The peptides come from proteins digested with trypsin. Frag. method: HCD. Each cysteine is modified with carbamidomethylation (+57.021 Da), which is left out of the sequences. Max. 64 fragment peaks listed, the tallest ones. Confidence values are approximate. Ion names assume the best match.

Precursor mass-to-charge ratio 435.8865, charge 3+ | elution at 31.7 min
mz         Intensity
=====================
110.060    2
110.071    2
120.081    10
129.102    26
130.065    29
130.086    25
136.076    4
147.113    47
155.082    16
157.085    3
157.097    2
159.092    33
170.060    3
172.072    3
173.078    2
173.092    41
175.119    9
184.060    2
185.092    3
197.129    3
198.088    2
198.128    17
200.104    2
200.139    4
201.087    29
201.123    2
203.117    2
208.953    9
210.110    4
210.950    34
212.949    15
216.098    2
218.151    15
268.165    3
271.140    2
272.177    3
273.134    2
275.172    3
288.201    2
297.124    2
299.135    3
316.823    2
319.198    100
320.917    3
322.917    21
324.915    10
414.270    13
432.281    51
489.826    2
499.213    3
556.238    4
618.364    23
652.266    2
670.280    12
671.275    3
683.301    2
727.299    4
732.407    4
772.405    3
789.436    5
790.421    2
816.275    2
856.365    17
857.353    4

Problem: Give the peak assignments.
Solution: 147.11: y1; 218.15: y2; 319.20: y3; 432.28: y4; 618.36: y5; 732.41: y6; 789.44: y7; 201.09: b2; 129.10: y1-H2O; 130.09: y1-NH3; 200.14: y2-H2O; 201.12: y2-NH3; 414.27: y4-H2O; 772.41: y7-NH3; 297.12: b3-H2O; 499.21: b5-H2O; 556.24: b6-H2O; 670.28: b7-H2O; 856.37: b8-H2O; 857.35: b8-NH3; 173.09: a2; 172.07: int. GN; 198.09: int. NT-H2O; 216.10: int. NT; 159.09: imm(W)

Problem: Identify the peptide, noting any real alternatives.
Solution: {"AENTTGNWLTAK": "confident, 99%"}